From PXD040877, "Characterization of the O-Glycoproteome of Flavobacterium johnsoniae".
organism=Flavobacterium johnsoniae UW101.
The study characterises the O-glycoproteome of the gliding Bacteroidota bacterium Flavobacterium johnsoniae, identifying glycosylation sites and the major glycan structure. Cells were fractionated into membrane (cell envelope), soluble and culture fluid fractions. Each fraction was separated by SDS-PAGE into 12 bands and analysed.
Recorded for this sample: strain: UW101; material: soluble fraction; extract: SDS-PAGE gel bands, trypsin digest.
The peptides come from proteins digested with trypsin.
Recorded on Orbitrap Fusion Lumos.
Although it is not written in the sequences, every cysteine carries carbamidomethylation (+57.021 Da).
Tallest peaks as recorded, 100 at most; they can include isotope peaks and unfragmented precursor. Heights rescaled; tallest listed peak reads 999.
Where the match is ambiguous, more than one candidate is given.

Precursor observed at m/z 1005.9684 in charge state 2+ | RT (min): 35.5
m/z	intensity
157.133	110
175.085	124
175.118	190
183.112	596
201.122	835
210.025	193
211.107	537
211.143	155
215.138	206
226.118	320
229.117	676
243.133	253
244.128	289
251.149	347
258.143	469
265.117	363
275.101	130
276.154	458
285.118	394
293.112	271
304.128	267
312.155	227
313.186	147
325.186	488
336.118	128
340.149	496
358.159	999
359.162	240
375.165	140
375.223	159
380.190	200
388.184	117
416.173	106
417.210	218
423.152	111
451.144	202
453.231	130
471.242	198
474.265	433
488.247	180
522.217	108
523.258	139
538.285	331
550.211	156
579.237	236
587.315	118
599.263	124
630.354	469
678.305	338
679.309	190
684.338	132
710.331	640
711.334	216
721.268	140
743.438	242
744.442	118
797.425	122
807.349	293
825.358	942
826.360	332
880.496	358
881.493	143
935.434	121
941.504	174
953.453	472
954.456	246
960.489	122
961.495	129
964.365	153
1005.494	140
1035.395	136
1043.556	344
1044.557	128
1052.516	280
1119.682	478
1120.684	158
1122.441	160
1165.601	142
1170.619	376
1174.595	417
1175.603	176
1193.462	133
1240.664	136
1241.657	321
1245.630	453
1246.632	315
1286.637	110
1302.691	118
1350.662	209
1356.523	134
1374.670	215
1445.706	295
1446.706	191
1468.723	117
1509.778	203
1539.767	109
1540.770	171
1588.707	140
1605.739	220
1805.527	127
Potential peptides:
1. EYLCAEAMYHLGVPTTR (very strong)
Monoisotopic mass: 2009.9339 Da; Precursor mass error: -5.8 ppm; Share of listed intensity explained: 22%; Bonds covered: 12 of 16; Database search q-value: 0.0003; Protein: Protein nucleotidyltransferase YdiU (ydiU, A5FG48); Location: 146-162; Neutral mass: 2009.922 Da
Ions assigned: y1+ at 175.118 | a2+ at 265.117 | b2-H2O+ at 275.101 | b2+ at 293.112 | b3-H2O+ at 388.184 | y4+ at 474.265 | y6+ at 630.354 | y7+ at 743.438 | y7+ isotope at 744.442 | y8+ at 880.496 | y8+ isotope at 881.493 | y9+ at 1043.556 | y9+ isotope at 1044.557 | y10+ at 1174.595 | y10+ isotope at 1175.603 | y11+ at 1245.630 | y11+ isotope at 1246.632 | y12+ at 1374.670 | y13+ at 1445.706 | y13+ isotope at 1446.706 | y14-NH3+ at 1588.707 | y14+ at 1605.739